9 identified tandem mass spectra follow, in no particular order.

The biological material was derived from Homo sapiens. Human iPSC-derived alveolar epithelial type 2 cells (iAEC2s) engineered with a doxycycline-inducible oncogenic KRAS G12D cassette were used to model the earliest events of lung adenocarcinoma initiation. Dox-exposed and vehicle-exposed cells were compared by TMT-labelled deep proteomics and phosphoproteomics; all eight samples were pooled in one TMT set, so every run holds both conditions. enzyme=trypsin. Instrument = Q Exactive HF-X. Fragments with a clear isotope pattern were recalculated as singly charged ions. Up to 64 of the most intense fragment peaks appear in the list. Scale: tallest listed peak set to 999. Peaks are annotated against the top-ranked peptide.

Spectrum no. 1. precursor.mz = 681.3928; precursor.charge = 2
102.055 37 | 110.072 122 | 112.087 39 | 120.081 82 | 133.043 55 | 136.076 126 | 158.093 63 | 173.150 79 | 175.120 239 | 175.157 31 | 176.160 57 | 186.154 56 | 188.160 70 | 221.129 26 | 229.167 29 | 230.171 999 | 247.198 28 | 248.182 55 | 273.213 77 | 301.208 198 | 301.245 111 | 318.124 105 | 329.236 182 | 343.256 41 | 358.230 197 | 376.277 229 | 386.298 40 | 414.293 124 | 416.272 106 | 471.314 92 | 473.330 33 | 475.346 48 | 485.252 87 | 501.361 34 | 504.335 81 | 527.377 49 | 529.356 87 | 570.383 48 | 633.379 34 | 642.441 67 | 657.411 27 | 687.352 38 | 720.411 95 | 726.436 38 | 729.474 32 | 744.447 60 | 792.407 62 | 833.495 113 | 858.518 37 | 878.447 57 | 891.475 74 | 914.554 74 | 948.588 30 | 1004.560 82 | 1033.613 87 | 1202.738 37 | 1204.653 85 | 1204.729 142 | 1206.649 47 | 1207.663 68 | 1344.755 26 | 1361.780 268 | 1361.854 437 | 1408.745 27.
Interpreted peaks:
175.120: y1
792.407: y7
891.475: y8
1004.560: y9
358.230: b1
471.314: b2
570.383: b3
657.411: b4
744.447: b5
914.554: b7
158.093: y1-NH3
318.124: y2-NH3
726.436: b5-H2O
1361.780: parent
112.087: R-NH3 immonium
133.043: C(cam) immonium
230.171: intact tag
Putative IDs:
1) [+229.1629]-QIVSSIGLC[+57.0215]R (near certain, 99%)
Molecular formula: C55[13C]4H105N16[15N]O17S | Precursor mass error: +0.8 ppm | Explained intensity: 40%

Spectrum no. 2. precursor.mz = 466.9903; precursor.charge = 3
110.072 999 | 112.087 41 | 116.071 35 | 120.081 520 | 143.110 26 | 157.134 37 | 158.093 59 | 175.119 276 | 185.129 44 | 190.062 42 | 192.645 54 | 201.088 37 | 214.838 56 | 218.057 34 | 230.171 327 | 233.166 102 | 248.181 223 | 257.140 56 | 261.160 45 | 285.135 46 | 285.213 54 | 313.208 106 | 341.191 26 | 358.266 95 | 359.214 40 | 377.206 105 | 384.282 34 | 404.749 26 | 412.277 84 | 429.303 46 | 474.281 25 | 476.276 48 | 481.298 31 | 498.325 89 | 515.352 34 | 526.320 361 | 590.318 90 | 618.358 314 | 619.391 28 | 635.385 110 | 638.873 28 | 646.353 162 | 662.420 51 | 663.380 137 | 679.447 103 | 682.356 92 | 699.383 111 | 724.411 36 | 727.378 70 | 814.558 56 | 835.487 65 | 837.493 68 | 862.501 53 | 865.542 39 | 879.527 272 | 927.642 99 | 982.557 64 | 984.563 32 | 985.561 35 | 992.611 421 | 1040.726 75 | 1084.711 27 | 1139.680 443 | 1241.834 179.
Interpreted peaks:
175.119: y1
814.558: b3
927.642: b4
1040.726: b5
158.093: y1-NH3
112.087: R-NH3 immonium
230.171: intact tag
Putative IDs:
1) [+229.1629]-NK[+229.1629]LILIAR (very likely, 90%)
Molecular formula: C59[13C]8H121N15[15N]2O14 | Precursor mass error: +0.2 ppm | Explained intensity: 12%

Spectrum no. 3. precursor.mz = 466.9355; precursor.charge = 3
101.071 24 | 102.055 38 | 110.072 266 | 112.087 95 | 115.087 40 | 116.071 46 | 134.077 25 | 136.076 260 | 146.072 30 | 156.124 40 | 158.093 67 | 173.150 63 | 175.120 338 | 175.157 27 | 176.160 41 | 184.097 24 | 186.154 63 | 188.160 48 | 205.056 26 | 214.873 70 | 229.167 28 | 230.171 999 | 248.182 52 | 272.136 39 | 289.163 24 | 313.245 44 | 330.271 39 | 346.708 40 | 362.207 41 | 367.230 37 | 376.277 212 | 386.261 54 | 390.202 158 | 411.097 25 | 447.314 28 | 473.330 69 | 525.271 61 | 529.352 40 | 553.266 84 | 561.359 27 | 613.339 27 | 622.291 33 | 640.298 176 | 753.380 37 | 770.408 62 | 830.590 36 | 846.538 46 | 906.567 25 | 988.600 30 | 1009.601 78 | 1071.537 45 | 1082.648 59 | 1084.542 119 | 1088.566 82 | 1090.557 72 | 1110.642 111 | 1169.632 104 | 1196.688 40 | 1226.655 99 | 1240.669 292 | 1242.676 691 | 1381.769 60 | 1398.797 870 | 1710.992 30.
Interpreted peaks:
175.120: y1
289.163: y2
846.538: y5
1009.601: y6
390.202: b1
553.266: b2
640.298: b3
753.380: b4
1110.642: b5
158.093: y1-NH3
272.136: y2-NH3
622.291: b3-H2O
362.207: a1
525.271: a2
1082.648: a5
1398.797: parent
112.087: R-NH3 immonium
136.076: Y immonium
230.171: intact tag
Putative IDs:
1) [+229.1629]-C[+57.0215]YSLK[+229.1629]NR (near certain, 99%)
Molecular formula: C55[13C]8H105N15[15N]2O16S | Precursor mass error: -0.6 ppm | Explained intensity: 51%

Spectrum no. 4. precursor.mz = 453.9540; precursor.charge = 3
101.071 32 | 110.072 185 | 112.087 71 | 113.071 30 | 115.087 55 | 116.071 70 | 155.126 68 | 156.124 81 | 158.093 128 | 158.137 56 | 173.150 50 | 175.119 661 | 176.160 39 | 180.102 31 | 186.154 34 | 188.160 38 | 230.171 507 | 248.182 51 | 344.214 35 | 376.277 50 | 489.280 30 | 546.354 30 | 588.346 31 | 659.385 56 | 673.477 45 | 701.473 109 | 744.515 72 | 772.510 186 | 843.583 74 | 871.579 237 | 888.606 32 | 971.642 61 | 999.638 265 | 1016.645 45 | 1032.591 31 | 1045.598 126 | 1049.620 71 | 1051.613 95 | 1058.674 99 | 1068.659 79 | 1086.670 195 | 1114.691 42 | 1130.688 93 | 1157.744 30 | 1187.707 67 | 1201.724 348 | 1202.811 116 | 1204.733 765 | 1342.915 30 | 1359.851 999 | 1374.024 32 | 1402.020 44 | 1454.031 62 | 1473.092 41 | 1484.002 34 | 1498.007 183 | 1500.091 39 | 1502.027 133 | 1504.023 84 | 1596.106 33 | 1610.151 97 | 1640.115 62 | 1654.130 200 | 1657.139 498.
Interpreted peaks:
175.119: y1
489.280: y4
588.346: y5
659.385: y6
1016.645: y7
344.214: b1
701.473: b2
772.510: b3
871.579: b4
999.638: b5
1086.670: b6
158.093: y1-NH3
1068.659: b6-H2O
673.477: a2
744.515: a3
843.583: a4
971.642: a5
1058.674: a6
1359.851: parent
101.071: Q immonium
112.087: R-NH3 immonium
230.171: intact tag
Putative IDs:
1) [+229.1629]-NK[+229.1629]AVQSVR (near certain, 99%)
Molecular formula: C53[13C]8H108N16[15N]2O16 | Precursor mass error: +0.1 ppm | Explained intensity: 49%

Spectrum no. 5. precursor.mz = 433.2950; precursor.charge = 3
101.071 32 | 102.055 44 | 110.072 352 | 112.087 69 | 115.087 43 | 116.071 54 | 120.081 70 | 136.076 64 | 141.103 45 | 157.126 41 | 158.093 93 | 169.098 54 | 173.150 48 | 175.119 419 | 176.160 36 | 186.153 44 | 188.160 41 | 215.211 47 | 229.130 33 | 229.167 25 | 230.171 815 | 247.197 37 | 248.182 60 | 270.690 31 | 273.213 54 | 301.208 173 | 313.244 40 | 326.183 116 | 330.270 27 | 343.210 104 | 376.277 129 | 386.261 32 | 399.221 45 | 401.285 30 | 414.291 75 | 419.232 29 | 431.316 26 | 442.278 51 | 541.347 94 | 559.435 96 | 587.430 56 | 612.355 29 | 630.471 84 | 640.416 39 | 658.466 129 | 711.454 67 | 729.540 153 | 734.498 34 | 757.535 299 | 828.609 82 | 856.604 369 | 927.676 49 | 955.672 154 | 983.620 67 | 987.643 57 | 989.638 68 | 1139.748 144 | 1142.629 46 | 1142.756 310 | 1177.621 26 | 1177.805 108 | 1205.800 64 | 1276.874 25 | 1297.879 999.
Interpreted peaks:
175.119: y1
343.210: y3
442.278: y4
541.347: y5
640.416: y6
711.454: y7
587.430: b1
658.466: b2
757.535: b3
856.604: b4
955.672: b5
158.093: y1-NH3
229.130: y2-NH3
326.183: y3-NH3
559.435: a1
630.471: a2
729.540: a3
828.609: a4
927.676: a5
1297.879: parent
112.087: R-NH3 immonium
230.171: intact tag
Putative IDs:
1) [+229.1629]-K[+229.1629]AVVVPAR (near certain, 99%)
Molecular formula: C54[13C]8H110N14[15N]2O13 | Precursor mass error: -1.2 ppm | Explained intensity: 61%

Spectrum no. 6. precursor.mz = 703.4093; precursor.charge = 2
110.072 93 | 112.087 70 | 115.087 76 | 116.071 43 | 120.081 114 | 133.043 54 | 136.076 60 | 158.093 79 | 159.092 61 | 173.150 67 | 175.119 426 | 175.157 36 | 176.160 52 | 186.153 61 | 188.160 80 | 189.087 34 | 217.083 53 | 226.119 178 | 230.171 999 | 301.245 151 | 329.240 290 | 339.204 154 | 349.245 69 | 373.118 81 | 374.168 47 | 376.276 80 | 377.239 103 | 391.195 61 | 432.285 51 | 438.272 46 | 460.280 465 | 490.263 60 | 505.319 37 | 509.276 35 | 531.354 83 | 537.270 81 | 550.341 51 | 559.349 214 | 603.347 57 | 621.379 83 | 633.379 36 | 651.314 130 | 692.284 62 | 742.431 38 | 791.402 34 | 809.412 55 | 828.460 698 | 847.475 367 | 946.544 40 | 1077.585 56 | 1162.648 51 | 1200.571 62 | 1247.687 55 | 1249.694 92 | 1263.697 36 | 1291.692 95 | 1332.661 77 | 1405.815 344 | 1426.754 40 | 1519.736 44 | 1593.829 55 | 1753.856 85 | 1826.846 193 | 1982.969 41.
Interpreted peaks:
550.341: y3
621.379: y4
847.475: y6
946.544: y7
1077.585: y8
329.240: b1
460.280: b2
559.349: b3
301.245: a1
432.285: a2
531.354: a3
1405.815: parent
742.431: internal PEASK[+229.1629]
230.171: intact tag
Putative IDs:
1) [+229.1629]-VMVPEASK[+229.1629]S (near certain, 99%)
Molecular formula: C56[13C]8H110N12[15N]2O18S | Precursor mass error: -0.8 ppm | Explained intensity: 42%

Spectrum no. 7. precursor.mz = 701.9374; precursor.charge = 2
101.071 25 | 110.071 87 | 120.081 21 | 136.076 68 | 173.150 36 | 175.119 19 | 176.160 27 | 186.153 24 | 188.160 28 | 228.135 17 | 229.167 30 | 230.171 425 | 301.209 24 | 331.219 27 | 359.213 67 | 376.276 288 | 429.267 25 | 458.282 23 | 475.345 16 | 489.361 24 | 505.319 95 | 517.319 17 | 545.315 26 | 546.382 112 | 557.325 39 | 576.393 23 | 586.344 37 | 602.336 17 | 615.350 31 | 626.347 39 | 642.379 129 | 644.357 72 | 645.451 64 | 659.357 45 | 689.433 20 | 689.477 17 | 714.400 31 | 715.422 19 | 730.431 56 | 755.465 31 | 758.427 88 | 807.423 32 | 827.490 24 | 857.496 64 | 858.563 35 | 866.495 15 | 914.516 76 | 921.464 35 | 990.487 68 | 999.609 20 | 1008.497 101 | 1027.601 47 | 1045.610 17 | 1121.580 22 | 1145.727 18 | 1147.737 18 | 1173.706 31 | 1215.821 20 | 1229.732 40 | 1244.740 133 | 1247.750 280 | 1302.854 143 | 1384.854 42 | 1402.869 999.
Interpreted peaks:
376.276: y1
475.345: y2
576.393: y3
689.477: y4
359.213: b1
458.282: b2
586.344: b3
714.400: b4
827.490: b5
1027.601: b7
331.219: a1
999.609: a7
1402.869: parent
101.071: Q immonium
230.171: intact tag
Putative IDs:
1) [+229.1629]-EVQQLTVK[+229.1629] (very likely, 90%)
Molecular formula: C57[13C]8H113N13[15N]2O18 | Precursor mass error: +0.4 ppm | Explained intensity: 45%

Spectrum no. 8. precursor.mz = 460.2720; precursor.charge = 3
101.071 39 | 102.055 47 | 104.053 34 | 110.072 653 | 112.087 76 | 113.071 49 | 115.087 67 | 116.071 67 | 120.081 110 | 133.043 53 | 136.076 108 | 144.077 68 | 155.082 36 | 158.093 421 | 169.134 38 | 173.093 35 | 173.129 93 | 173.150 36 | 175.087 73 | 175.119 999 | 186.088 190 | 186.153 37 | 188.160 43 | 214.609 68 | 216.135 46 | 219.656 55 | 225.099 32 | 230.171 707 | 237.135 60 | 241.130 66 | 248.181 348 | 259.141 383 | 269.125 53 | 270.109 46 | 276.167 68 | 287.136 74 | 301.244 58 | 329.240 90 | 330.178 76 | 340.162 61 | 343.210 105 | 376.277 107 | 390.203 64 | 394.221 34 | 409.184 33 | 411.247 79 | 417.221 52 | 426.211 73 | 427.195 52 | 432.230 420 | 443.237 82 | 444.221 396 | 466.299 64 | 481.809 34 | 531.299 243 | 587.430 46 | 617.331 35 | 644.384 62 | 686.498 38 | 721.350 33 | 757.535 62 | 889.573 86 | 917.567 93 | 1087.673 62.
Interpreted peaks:
175.119: y1
411.247: y3
432.230: b2
531.299: b3
644.384: b4
158.093: y1-NH3
394.221: y3-NH3
110.072: H immonium
112.087: R-NH3 immonium
230.171: intact tag
Putative IDs:
1) [+229.1629]-SDVLAGPVHVR (very likely, 95%)
Molecular formula: C58[13C]4H104N17[15N]O17 | Precursor mass error: +0.7 ppm | Explained intensity: 46%

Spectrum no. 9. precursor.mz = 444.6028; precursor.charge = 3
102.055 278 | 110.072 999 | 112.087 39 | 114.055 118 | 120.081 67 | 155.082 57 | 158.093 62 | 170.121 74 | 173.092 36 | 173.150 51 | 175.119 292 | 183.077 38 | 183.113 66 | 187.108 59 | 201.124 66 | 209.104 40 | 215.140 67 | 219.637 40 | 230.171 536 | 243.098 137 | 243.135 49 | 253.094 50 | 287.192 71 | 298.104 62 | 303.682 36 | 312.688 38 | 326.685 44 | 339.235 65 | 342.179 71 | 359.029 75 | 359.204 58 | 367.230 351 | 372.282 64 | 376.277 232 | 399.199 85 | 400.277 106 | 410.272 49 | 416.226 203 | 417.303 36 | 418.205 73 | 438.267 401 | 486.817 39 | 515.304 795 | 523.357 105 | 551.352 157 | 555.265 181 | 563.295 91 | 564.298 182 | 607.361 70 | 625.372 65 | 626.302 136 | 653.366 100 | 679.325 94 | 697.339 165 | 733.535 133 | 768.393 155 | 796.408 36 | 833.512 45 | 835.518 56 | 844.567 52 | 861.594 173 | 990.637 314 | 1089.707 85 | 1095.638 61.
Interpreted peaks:
376.277: y1
733.535: y2
861.594: y3
990.637: y4
1089.707: y5
114.055: b1
243.098: b2
844.567: y3-NH3
486.817: y4-H2O^2
102.055: E immonium
230.171: intact tag
Putative IDs:
1) [+42.0106]-AEVEQK[+229.1629]K[+229.1629] (very likely, 90%)
Molecular formula: C53[13C]8H104N12[15N]2O18 | Precursor mass error: +0.3 ppm | Explained intensity: 24%